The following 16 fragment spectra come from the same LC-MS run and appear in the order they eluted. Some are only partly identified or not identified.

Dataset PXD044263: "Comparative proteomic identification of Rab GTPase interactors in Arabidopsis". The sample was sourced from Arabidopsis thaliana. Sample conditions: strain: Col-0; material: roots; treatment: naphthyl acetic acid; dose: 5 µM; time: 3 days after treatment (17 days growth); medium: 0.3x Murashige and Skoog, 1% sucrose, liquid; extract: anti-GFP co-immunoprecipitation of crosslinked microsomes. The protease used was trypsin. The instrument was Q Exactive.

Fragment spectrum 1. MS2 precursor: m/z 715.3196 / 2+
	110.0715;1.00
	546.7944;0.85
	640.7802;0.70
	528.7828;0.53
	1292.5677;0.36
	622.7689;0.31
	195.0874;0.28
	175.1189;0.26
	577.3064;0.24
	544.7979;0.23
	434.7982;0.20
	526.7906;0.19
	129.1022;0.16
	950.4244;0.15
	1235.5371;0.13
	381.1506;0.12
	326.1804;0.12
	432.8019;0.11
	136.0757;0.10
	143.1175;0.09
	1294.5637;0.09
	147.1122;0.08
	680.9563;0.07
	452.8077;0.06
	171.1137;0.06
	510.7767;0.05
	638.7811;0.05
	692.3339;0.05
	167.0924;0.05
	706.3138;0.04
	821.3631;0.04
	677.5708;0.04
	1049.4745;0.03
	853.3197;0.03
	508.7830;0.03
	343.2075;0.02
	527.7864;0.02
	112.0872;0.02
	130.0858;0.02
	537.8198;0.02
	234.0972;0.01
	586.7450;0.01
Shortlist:
* HGGEVEEDYAPAR: 0.99
Interpreted peaks: 175.1189 -> y1 +R; 343.2075 -> y3 +PA; 577.3064 -> y5 +YA; 692.3339 -> y6 +D; 821.3631 -> y7 +E; 950.4244 -> y8 +E; 1049.4745 -> y9 +V; 1235.5371 -> y11 +GE; 1292.5677 -> y12 +G; 195.0874 -> b2 +HG; 381.1506 -> b4 +GE; 853.3197 -> b8; 326.1804 -> y3-NH3; 234.0972 -> b3-H2O; 167.0924 -> a2; 706.3138 -> precursor-H2O(2+); 110.0715 -> immonium H; 112.0872 -> immonium R-NH3; 136.0757 -> immonium Y

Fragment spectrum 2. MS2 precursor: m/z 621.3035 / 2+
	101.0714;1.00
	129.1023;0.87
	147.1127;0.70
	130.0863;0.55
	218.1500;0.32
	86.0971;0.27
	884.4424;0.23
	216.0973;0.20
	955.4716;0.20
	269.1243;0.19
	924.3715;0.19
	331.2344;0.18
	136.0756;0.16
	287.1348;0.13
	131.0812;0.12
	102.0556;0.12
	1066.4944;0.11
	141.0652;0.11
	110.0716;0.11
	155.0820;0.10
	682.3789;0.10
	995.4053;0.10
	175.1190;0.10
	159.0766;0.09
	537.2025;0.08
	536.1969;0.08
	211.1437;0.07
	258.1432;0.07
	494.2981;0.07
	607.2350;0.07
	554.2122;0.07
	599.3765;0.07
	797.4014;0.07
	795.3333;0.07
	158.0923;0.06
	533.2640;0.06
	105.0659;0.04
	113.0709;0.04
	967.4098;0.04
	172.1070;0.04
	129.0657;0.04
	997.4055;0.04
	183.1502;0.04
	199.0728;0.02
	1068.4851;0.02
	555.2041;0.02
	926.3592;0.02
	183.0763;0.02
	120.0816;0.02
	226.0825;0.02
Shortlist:
* ASQASDTSYIAK: 0.99
Interpreted peaks: 147.1127 -> y1 +K; 218.1500 -> y2 +A; 331.2344 -> y3 +I; 494.2981 -> y4 +Y; 682.3789 -> y6 +TS; 797.4014 -> y7 +D; 884.4424 -> y8 +S; 955.4716 -> y9 +A; 159.0766 -> b2 +AS; 287.1348 -> b3 +Q; 129.1023 -> y1-H2O; 130.0863 -> y1-NH3; 533.2640 -> y10-H2O(2+); 141.0652 -> b2-H2O; 269.1243 -> b3-H2O; 131.0812 -> a2; 216.0973 -> internal SQ; 86.0971 -> immonium L/I; 101.0714 -> immonium Q; 136.0756 -> immonium Y

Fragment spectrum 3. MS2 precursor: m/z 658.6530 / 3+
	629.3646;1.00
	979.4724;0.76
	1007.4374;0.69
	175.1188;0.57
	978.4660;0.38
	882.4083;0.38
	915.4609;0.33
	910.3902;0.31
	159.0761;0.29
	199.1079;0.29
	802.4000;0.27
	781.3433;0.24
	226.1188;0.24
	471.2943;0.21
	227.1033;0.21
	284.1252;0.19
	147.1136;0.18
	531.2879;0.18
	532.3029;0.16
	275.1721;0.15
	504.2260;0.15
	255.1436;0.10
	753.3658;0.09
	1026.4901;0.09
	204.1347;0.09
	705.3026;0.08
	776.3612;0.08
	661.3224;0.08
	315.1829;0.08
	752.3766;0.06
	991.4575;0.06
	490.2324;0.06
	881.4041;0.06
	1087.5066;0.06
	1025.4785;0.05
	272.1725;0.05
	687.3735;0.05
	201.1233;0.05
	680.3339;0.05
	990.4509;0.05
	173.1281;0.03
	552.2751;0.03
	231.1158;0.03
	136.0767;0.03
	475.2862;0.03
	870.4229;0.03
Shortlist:
* KSLAASEDQEN[+0.9840]GNPGSLAGK: 0.85
* KSLAASEDQENGN[+0.9840]PGSLAGK: 0.05
Interpreted peaks, taking the likeliest candidate: 147.1136 -> y1 +K; 204.1347 -> y2 +G; 275.1721 -> y3 +A; 475.2862 -> y5 +SL; 532.3029 -> y6 +G; 629.3646 -> y7 +P; 315.1829 -> y7(2+); 915.4609 -> y10 +N[+0.9840]GN; 471.2943 -> b5; 687.3735 -> b7 +SE; 802.4000 -> b8 +D; 1026.4901 -> y11-H2O; 199.1079 -> b2-NH3

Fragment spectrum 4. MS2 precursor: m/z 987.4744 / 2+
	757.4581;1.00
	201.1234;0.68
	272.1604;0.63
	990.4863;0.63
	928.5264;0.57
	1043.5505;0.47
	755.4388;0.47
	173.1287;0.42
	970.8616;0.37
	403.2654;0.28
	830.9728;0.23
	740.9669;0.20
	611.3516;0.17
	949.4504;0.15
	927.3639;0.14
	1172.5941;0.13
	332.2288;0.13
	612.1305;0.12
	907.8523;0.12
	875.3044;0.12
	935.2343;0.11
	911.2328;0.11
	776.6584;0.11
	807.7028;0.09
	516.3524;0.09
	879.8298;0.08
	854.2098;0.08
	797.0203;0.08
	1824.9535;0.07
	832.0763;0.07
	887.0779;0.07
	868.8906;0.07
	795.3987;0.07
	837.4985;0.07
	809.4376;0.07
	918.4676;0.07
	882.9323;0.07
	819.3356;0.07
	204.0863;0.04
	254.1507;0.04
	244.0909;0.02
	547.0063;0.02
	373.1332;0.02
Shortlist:
* SLAASEDQEN[+0.9840]GNPGSLAGKK: 0.90
Interpreted peaks: 332.2288 -> y3 +GKK; 403.2654 -> y4 +A; 516.3524 -> y5 +L; 757.4581 -> y8 +PGS; 928.5264 -> y10 +GN; 1043.5505 -> y11 +N[+0.9840]; 1172.5941 -> y12 +E; 201.1234 -> b2 +SL; 272.1604 -> b3 +A; 254.1507 -> b3-H2O; 173.1287 -> a2; 244.0909 -> internal DQ; 373.1332 -> internal EDQ

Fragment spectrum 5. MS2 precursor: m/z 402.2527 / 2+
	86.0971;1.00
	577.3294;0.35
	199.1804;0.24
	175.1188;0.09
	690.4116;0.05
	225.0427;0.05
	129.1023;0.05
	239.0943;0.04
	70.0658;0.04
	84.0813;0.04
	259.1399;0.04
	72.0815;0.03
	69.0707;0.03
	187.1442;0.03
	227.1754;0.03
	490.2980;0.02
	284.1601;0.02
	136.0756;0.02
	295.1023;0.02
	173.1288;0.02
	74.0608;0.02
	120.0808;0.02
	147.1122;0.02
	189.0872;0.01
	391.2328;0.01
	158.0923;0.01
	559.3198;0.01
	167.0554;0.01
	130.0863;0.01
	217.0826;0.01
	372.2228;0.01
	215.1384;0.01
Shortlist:
* IISTLTR: 0.90
* IISTTLR: 0.05
More than one peptide fits the precursor and some of the fragments.
Interpreted peaks, taking the likeliest candidate: 175.1188 -> y1 +R; 490.2980 -> y4 +TLT; 577.3294 -> y5 +S; 690.4116 -> y6 +I; 227.1754 -> b2 +II; 158.0923 -> y1-NH3; 259.1399 -> y2-NH3; 372.2228 -> y3-NH3; 559.3198 -> y5-H2O; 199.1804 -> a2; 187.1442 -> internal TL-CO; 189.0872 -> internal ST; 215.1384 -> internal TL; 74.0608 -> immonium T; 86.0971 -> immonium L/I

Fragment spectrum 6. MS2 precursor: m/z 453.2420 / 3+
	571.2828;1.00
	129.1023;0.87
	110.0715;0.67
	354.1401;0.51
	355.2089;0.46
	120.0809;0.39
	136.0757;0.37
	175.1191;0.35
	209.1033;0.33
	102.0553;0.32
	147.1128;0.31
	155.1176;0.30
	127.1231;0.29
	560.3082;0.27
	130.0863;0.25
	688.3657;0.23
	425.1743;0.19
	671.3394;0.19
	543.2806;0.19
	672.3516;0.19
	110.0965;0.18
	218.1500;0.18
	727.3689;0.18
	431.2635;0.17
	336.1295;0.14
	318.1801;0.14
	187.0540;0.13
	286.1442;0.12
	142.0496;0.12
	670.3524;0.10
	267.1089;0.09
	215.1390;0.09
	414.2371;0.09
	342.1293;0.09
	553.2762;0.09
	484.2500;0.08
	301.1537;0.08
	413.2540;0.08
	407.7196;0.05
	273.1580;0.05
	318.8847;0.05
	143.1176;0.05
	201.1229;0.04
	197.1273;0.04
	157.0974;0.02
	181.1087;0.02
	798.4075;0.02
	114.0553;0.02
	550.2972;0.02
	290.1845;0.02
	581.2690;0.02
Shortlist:
* [+26.0157]-KYIEAGVSEHAK: 0.90
Interpreted peaks: 147.1128 -> y1 +K; 218.1500 -> y2 +A; 355.2089 -> y3 +H; 484.2500 -> y4 +E; 571.2828 -> y5 +S; 286.1442 -> y5(2+); 670.3524 -> y6 +V; 727.3689 -> y7 +G; 798.4075 -> y8 +A; 155.1176 -> b1 +[+26.0157]-K; 318.1801 -> b2 +Y; 431.2635 -> b3 +I; 560.3082 -> b4 +E; 688.3657 -> b6 +AG; 129.1023 -> y1-H2O; 130.0863 -> y1-NH3; 201.1229 -> y2-NH3; 553.2762 -> y5-H2O; 301.1537 -> b2-NH3; 413.2540 -> b3-H2O; 414.2371 -> b3-NH3; 543.2806 -> b4-NH3; 671.3394 -> b6-NH3; 127.1231 -> a1; 290.1845 -> a2; 157.0974 -> internal GV; 181.1087 -> internal HA-CO; 209.1033 -> internal HA; 267.1089 -> internal EH; 336.1295 -> internal SEH-H2O; 354.1401 -> internal SEH; 425.1743 -> internal SEHA; 102.0553 -> immonium E; 110.0715 -> immonium H; 136.0757 -> immonium Y

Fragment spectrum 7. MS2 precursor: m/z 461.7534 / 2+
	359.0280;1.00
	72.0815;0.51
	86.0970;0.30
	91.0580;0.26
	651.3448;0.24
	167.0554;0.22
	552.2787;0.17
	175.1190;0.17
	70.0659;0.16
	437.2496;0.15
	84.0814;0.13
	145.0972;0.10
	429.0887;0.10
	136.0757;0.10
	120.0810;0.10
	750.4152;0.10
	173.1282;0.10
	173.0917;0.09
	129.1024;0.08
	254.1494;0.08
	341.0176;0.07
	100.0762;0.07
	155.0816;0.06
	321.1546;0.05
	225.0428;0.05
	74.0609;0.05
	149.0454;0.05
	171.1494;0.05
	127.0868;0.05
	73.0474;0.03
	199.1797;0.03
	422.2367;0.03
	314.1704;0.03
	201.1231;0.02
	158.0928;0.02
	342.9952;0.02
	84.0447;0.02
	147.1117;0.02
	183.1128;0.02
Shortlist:
* ATVVDVYR: 0.99
Interpreted peaks: 175.1190 -> y1 +R; 437.2496 -> y3 +VY; 552.2787 -> y4 +D; 651.3448 -> y5 +V; 750.4152 -> y6 +V; 173.0917 -> b2 +AT; 158.0928 -> y1-NH3; 321.1546 -> y2-NH3; 155.0816 -> b2-H2O; 254.1494 -> b3-H2O; 145.0972 -> a2; 314.1704 -> internal VVD; 72.0815 -> immonium V; 74.0609 -> immonium T; 136.0757 -> immonium Y

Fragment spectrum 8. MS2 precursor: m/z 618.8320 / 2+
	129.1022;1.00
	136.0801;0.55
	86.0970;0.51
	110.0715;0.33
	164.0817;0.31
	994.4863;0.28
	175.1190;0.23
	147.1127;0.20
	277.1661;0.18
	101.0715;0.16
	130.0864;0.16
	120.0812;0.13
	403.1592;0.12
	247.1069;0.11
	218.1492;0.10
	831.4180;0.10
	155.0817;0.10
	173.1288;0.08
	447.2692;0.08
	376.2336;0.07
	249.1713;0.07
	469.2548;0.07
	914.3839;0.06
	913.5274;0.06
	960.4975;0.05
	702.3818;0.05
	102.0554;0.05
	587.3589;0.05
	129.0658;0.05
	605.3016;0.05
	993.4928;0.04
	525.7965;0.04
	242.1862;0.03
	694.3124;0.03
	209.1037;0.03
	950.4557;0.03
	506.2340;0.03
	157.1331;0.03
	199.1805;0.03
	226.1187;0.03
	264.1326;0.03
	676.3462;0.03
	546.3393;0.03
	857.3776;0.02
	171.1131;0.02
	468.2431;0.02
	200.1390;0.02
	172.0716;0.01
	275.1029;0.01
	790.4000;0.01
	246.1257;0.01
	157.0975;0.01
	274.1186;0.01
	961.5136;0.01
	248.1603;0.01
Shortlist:
* [+26.0157]-HLVAVQTEDAK: 0.90
Interpreted peaks: 147.1127 -> y1 +K; 218.1492 -> y2 +A; 790.4000 -> y7; 960.4975 -> y9 +VA; 164.0817 -> b1 +[+26.0157]-H; 277.1661 -> b2 +L; 376.2336 -> b3 +V; 447.2692 -> b4 +A; 546.3393 -> b5 +V; 129.1022 -> y1-H2O; 130.0864 -> y1-NH3; 200.1390 -> y2-H2O; 249.1713 -> a2; 86.0970 -> immonium L/I; 101.0715 -> immonium Q; 102.0554 -> immonium E; 110.0715 -> immonium H

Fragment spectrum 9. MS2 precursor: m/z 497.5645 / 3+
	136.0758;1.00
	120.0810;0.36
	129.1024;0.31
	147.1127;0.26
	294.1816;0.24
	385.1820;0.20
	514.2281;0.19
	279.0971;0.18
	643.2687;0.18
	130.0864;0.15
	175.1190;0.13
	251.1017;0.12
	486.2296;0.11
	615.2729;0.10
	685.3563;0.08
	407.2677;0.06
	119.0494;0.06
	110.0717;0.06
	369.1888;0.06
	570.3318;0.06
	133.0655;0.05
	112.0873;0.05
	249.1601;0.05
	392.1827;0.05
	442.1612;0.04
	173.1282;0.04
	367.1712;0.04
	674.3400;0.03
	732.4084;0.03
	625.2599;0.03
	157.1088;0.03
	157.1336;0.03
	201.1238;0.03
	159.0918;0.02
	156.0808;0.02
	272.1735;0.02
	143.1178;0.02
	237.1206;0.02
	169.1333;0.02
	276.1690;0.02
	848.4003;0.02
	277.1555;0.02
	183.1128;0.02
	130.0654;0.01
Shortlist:
* RP[+15.9949]DEEYDYLFK: 0.70
Interpreted peaks: 147.1127 -> y1 +K; 294.1816 -> y2 +F; 407.2677 -> y3 +L; 570.3318 -> y4 +Y; 685.3563 -> y5 +D; 385.1820 -> b3 +RP[+15.9949]D; 514.2281 -> b4 +E; 643.2687 -> b5 +E; 129.1024 -> y1-H2O; 130.0864 -> y1-NH3; 276.1690 -> y2-H2O; 277.1555 -> y2-NH3; 367.1712 -> b3-H2O; 625.2599 -> b5-H2O; 486.2296 -> a4; 615.2729 -> a5; 251.1017 -> internal YD-CO; 279.0971 -> internal YD; 392.1827 -> internal DYL; 442.1612 -> internal YDY; 112.0873 -> immonium R-NH3; 120.0810 -> immonium F; 136.0758 -> immonium Y

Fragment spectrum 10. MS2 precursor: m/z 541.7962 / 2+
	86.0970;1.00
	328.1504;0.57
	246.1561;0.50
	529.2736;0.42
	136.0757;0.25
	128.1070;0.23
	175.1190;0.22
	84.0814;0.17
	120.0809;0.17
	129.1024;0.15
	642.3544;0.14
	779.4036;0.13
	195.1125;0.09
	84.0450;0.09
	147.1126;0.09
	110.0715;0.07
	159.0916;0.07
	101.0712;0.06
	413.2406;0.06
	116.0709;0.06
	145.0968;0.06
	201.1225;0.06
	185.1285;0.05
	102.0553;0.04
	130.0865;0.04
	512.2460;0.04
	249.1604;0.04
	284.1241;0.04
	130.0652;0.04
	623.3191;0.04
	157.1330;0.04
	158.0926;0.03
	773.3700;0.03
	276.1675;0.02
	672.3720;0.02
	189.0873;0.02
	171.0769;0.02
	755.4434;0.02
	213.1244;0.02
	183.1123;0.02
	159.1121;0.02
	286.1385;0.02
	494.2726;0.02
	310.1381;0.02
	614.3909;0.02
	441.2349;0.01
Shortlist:
* [+42.0106]-LGDIIPADAR: 0.90
Interpreted peaks: 175.1190 -> y1 +R; 246.1561 -> y2 +A; 529.2736 -> y5 +PAD; 642.3544 -> y6 +I; 755.4434 -> y7 +I; 213.1244 -> b2 +[+42.0106]-LG; 328.1504 -> b3 +D; 441.2349 -> b4 +I; 158.0926 -> y1-NH3; 512.2460 -> y5-NH3; 195.1125 -> b2-H2O; 310.1381 -> b3-H2O; 128.1070 -> a1; 185.1285 -> a2; 413.2406 -> a4; 284.1241 -> internal PAD; 286.1385 -> internal GDI; 86.0970 -> immonium L/I

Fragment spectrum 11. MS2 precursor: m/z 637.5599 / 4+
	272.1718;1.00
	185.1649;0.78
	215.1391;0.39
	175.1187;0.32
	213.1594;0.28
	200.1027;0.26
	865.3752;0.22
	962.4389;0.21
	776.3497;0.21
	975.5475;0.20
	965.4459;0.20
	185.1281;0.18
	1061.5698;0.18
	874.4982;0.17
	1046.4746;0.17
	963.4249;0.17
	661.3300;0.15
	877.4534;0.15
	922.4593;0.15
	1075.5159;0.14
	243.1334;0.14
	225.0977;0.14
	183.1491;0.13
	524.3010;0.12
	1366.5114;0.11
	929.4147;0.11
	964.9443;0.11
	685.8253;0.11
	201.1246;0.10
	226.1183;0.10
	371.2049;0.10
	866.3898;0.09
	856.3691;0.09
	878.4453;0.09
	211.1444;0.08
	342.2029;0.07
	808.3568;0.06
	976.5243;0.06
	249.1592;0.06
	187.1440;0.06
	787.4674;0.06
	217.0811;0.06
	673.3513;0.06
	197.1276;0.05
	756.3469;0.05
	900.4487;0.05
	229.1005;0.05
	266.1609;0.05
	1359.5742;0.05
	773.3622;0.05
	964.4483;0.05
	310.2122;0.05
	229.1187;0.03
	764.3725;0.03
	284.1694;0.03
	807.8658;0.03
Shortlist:
* LVELYAKDEDAFFRDYAESHK as its M+1 isotope: 0.99
Interpreted peaks: 284.1694 -> y2 +HK; 371.2049 -> y3 +S; 685.8253 -> y11(2+); 807.8658 -> y13(2+) +ED; 865.3752 -> y14(2+) +D; 929.4147 -> y15(2+) +K; 964.9443 -> y16(2+) +A; 1046.4746 -> y17(2+) +Y; 213.1594 -> b2 +LV; 342.2029 -> b3 +E; 266.1609 -> y2-H2O; 856.3691 -> y14-H2O(2+); 185.1649 -> a2; 965.4459 -> y16(2+) iso1

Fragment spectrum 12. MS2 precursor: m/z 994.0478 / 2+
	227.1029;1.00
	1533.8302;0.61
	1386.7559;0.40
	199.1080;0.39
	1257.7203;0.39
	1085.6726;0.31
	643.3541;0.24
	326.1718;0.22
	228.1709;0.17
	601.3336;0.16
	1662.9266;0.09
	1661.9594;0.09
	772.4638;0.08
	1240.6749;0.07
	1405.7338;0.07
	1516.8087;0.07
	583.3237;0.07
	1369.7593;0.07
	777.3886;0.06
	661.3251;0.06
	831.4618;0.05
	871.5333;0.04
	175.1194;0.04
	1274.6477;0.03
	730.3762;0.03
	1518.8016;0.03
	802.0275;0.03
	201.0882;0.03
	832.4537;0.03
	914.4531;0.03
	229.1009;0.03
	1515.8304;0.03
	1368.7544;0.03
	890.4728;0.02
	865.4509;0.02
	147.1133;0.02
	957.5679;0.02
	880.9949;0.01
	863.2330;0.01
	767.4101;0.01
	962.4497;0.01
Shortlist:
* [+26.0157]-AEVKFEGDTLVNRIELK: 0.85
Interpreted peaks: 147.1133 -> y1 +K; 772.4638 -> y6; 871.5333 -> y7 +V; 1085.6726 -> y9 +TL; 1257.7203 -> y11 +GD; 1386.7559 -> y12 +E; 1533.8302 -> y13 +F; 767.4101 -> y13(2+); 831.4618 -> y14(2+) +K; 880.9949 -> y15(2+) +V; 227.1029 -> b2 +[+26.0157]-AE; 326.1718 -> b3 +V; 601.3336 -> b5 +KF; 730.3762 -> b6 +E; 1240.6749 -> y11-NH3; 1368.7544 -> y12-H2O; 1515.8304 -> y13-H2O; 1516.8087 -> y13-NH3; 583.3237 -> b5-H2O; 199.1080 -> a2; 228.1709 -> internal VK

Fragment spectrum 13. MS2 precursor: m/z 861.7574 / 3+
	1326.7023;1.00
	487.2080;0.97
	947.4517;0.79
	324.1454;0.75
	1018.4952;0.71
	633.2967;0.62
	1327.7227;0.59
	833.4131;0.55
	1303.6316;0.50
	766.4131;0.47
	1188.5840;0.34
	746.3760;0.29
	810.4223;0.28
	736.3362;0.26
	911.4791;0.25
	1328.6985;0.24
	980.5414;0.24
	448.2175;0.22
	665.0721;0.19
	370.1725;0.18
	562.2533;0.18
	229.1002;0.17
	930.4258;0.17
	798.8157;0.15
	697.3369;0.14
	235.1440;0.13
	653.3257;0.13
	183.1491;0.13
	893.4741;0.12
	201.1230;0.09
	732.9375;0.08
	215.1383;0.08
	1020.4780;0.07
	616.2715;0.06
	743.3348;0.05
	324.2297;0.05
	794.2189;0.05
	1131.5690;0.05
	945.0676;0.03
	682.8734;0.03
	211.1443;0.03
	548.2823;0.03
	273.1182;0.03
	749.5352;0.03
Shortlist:
* WHYPLITPSGQN[+0.9840]GLANSLANSADR: 0.90
Interpreted peaks: 448.2175 -> y4; 562.2533 -> y5 +N; 633.2967 -> y6 +A; 746.3760 -> y7 +L; 833.4131 -> y8 +S; 947.4517 -> y9 +N; 1018.4952 -> y10 +A; 1131.5690 -> y11 +L; 1188.5840 -> y12 +G; 1303.6316 -> y13 +N[+0.9840]; 324.1454 -> b2 +WH; 487.2080 -> b3 +Y; 697.3369 -> b5 +PL; 810.4223 -> b6 +I; 911.4791 -> b7 +T; 548.2823 -> b9(2+) +PS; 273.1182 -> y2-NH3; 616.2715 -> y6-NH3; 930.4258 -> y9-NH3; 736.3362 -> y15-NH3(2+); 893.4741 -> b7-H2O; 183.1491 -> internal PL-CO; 201.1230 -> internal SL; 211.1443 -> internal PL; 215.1383 -> internal IT; 324.2297 -> internal PLI; 370.1725 -> internal PSGQ

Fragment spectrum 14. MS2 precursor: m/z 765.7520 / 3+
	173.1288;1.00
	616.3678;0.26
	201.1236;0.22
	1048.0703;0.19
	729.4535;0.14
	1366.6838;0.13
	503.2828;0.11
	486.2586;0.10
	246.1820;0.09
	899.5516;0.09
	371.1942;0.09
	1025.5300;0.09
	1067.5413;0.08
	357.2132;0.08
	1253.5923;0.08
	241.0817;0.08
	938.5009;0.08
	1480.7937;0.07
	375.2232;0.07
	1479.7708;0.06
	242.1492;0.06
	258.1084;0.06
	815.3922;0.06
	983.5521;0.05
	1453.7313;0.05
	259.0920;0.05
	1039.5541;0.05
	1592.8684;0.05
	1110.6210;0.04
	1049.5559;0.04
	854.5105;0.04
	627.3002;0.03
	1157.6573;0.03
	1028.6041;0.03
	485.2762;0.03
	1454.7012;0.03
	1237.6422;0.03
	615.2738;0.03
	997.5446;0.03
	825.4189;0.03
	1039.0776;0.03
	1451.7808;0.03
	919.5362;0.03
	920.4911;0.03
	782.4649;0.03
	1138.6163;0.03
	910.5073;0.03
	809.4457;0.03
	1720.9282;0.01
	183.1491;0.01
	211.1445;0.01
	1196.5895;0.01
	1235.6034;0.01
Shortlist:
* SIEEEARPLIEEGLILQEVK: 0.99
Interpreted peaks: 246.1820 -> y2 +VK; 375.2232 -> y3 +E; 503.2828 -> y4 +Q; 616.3678 -> y5 +L; 729.4535 -> y6 +I; 899.5516 -> y8 +GL; 1028.6041 -> y9 +E; 1157.6573 -> y10 +E; 854.5105 -> y15(2+); 983.5521 -> y17(2+) +EE; 1048.0703 -> y18(2+) +E; 201.1236 -> b2 +SI; 815.3922 -> b7; 1025.5300 -> b9 +PL; 1138.6163 -> b10 +I; 1453.7313 -> b13 +EEG; 357.2132 -> y3-H2O; 485.2762 -> y4-H2O; 486.2586 -> y4-NH3; 910.5073 -> y16-NH3(2+); 1039.0776 -> y18-H2O(2+); 1039.5541 -> y18-NH3(2+); 173.1288 -> a2; 1110.6210 -> a10; 183.1491 -> internal PL-CO; 211.1445 -> internal PL; 241.0817 -> internal EE-H2O; 242.1492 -> internal LQ; 258.1084 -> internal QE; 259.0920 -> internal EE; 371.1942 -> internal LQE

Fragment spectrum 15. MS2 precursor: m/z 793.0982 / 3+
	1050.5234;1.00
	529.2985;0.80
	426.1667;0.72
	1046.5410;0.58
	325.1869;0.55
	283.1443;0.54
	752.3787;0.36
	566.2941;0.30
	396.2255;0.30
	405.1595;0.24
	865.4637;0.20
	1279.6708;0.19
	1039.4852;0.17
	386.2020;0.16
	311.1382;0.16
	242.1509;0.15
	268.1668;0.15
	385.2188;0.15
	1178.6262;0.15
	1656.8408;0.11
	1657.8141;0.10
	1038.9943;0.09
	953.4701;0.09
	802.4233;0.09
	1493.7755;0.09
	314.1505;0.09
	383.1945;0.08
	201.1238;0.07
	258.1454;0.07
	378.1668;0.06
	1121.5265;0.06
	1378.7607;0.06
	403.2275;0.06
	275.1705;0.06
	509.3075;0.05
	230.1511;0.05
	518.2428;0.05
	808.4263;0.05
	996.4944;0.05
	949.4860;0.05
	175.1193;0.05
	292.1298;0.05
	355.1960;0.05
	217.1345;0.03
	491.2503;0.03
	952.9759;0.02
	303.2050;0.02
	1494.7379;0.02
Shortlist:
* [+26.0157]-GALGALLVYDVTKPTTFENVSR: 0.85
Interpreted peaks: 175.1193 -> y1 +R; 953.4701 -> y8; 1050.5234 -> y9 +P; 1178.6262 -> y10 +K; 1279.6708 -> y11 +T; 1493.7755 -> y13 +DV; 1656.8408 -> y14 +Y; 268.1668 -> b3 +[+26.0157]-GAL; 325.1869 -> b4 +G; 396.2255 -> b5 +A; 509.3075 -> b6 +L; 242.1509 -> internal ALG; 378.1668 -> internal VYD; 491.2503 -> internal LVYD

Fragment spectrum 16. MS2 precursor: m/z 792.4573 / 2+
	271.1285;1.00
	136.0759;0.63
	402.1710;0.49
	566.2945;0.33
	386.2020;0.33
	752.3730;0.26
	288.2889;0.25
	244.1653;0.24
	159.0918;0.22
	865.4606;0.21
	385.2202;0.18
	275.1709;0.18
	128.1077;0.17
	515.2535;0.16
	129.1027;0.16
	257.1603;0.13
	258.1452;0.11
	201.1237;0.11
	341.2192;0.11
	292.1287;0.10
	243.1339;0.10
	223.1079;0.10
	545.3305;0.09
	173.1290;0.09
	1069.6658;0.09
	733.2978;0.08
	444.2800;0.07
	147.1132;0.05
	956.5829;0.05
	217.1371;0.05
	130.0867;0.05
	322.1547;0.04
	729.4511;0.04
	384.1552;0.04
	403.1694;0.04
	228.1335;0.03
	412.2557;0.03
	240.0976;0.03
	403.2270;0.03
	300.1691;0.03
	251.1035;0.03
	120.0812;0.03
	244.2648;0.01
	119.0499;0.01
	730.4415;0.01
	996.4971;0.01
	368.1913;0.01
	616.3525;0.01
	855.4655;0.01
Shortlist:
* [+42.0106]-LDMIINLLATSLPK: 0.85
Interpreted peaks: 147.1132 -> y1 +K; 244.1653 -> y2 +P; 444.2800 -> y4 +SL; 545.3305 -> y5 +T; 729.4511 -> y7 +LA; 956.5829 -> y9 +NL; 1069.6658 -> y10 +I; 271.1285 -> b2 +[+42.0106]-LD; 402.1710 -> b3 +M; 515.2535 -> b4 +I; 855.4655 -> b7 +INL; 129.1027 -> y1-H2O; 130.0867 -> y1-NH3; 384.1552 -> b3-H2O; 128.1077 -> a1; 243.1339 -> a2; 341.2192 -> internal IIN; 412.2557 -> internal NLLA